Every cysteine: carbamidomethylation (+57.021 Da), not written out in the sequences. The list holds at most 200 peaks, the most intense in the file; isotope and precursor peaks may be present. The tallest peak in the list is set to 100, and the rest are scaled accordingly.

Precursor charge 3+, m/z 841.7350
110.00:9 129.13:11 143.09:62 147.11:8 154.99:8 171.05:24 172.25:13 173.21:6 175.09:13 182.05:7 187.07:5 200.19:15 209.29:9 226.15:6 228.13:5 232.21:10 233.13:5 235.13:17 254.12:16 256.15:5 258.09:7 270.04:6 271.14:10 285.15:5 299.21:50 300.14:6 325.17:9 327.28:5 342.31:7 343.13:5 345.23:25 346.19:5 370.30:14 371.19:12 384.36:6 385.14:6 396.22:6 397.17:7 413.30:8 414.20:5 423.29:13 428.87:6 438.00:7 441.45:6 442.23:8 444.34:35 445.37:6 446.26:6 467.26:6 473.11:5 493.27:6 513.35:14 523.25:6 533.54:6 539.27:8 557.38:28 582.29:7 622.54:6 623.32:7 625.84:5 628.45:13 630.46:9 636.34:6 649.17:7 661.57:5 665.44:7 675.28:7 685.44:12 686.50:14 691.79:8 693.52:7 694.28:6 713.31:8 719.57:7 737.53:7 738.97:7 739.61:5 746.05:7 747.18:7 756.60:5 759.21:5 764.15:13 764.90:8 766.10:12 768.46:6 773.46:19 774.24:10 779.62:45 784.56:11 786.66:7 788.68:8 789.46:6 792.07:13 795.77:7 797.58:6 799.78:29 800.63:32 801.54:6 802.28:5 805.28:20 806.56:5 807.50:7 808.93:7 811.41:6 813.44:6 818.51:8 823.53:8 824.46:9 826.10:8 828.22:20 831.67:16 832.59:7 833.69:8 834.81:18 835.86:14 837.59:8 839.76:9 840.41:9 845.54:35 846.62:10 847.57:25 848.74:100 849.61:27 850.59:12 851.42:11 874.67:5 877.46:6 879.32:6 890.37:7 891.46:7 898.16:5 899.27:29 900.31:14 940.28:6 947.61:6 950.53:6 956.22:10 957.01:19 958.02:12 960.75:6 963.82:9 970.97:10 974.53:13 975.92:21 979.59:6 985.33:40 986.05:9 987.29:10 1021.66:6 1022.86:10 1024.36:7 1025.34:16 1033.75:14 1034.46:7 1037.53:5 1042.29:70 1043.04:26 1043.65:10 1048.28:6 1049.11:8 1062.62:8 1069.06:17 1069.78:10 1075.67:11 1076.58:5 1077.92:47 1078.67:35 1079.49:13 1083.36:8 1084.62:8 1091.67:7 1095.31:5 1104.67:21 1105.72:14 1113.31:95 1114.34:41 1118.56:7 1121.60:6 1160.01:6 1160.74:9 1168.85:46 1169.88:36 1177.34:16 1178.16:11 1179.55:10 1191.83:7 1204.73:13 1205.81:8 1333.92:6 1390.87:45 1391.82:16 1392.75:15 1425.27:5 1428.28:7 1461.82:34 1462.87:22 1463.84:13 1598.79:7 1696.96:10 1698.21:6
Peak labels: y1+ (175.09), y2+ (232.21), y3+ (345.23), y4+ (444.34), y5+ (557.38), y6+ (628.45), y7+ (685.44), y8+ (845.54), y9+ (974.53), y10+ (1075.67), y11+ (1204.73), y13+ (1390.87), y14+ (1461.82), y15+ (1598.79), y15++ (799.78), y16++ (848.74), y17++ (899.27), y19++ (985.33), y20++ (1042.29), y21++ (1077.92), y22++ (1113.31), y23++ (1177.34), b2+ (171.05), b3+ (299.21), b4+ (370.30), b11+ (1062.62), y3-H2O+ (327.28), b9-NH3+ (811.41), a2+ (143.09), a3+ (271.14), b5-H2O+ or y8++ (423.29), immonium H (110.00), y4+ isotope (445.37), y8+ isotope (846.62), y10+ isotope (1076.58), y11+ isotope (1205.81), y13+ isotope (1391.82), y14+ isotope (1462.87)
Sequence: AVQAANGDTPHAGEETECGAIVLGR
Posterior probability: 0.99
Molecular formula: C103H167N33O39S
Calculated mass: 2522.1820 Da
Precursor error: +0.5 ppm
Intensity explained: 38%
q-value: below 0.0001
From protein: Transmembrane protein (TGME49_239610, A0A125YFL5)

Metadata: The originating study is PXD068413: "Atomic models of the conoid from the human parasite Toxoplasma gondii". The specimen is from Toxoplasma gondii. The protease here was trypsin. MS instrument: Orbitrap Eclipse. Expect fragment mass errors of up to 0.5 m/z.